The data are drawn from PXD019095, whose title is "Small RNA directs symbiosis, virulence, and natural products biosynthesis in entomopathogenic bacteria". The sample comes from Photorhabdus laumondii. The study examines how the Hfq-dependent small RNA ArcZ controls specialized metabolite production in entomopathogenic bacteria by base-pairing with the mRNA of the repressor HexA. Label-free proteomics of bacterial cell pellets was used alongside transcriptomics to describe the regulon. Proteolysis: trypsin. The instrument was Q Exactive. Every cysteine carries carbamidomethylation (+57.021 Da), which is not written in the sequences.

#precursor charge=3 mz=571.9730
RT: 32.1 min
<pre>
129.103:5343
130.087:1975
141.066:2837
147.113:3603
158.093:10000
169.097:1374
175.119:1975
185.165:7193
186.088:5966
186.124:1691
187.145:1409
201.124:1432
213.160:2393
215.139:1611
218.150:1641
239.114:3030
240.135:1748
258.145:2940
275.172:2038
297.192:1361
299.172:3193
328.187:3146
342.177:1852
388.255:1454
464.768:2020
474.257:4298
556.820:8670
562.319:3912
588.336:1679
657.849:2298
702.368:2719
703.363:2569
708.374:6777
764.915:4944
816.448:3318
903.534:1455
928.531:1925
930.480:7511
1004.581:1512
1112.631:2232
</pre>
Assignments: y1 +K (147.11) | y2 +Q (275.17) | y3 +I (388.26) | y5 +AE (588.34) | y6 +D (703.36) | y7 +L (816.45) | y10 +PAK (1112.63) | y10(2+) (556.82) | y12(2+) +SD (657.85) | y13(2+) +T (708.37) | y14(2+) +L (764.92) | b2 +NA (186.09) | b3 +L (299.17) | y1-H2O (129.10) | y1-NH3 (130.09) | y2-NH3 (258.15) | a2 (158.09) | internal PA (169.10) | internal LT-CO (187.15) | internal LT (215.14) | internal PAK (297.19)
Possible peptides:
  NALTSDPAKLDAEIQK (prob. 99%)
Theoretical neutral mass: 1712.8945 Da | Precursor error: +1.6 ppm | Explained intensity: 58% | Source protein: Type I-F CRISPR-associated protein Csy3 (csy3, A0A6L9JLR9) | Position in protein: 57-72 | Species: Photorhabdus laumondii | Observed mass: 1712.897 Da | Residues the ladder does not order: N1-A2, S5-D6, P7-K9, A12-E13
Probable co-eluting peptide: LVDIVEPTEK (2+, m/z 571.82): b2 (213.16) | b3 (328.19) | y4 (474.26) | y6 (702.37) | y8 (930.48)